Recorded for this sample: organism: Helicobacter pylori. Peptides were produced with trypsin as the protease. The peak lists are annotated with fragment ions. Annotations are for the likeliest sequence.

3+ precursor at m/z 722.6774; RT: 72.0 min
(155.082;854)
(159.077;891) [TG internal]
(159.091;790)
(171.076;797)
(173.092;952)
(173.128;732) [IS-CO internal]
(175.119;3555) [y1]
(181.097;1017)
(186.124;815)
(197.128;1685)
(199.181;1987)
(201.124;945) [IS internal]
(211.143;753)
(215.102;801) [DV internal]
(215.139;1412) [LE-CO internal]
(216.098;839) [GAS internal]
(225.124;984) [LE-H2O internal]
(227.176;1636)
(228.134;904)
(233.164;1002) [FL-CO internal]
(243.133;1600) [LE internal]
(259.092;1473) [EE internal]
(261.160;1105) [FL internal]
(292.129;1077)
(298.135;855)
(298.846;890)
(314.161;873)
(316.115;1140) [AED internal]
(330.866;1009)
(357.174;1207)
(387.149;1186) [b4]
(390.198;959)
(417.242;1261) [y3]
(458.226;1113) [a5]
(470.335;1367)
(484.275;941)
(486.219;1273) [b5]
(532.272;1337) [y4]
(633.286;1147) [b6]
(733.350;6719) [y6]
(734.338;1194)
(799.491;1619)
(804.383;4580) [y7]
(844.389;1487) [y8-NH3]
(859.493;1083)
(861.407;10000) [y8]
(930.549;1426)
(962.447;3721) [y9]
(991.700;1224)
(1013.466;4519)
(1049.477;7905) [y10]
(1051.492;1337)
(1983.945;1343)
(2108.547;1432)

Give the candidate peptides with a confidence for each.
{"AAEDVFLEEISTGASNDLER": "99%"}

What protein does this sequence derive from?
ATP-dependent zinc metalloprotease FtsH (ftsH, P71408, Helicobacter pylori), residues 495 to 514.

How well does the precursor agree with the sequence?
Theoretical m/z = 722.6781, thus error = -0.9 ppm.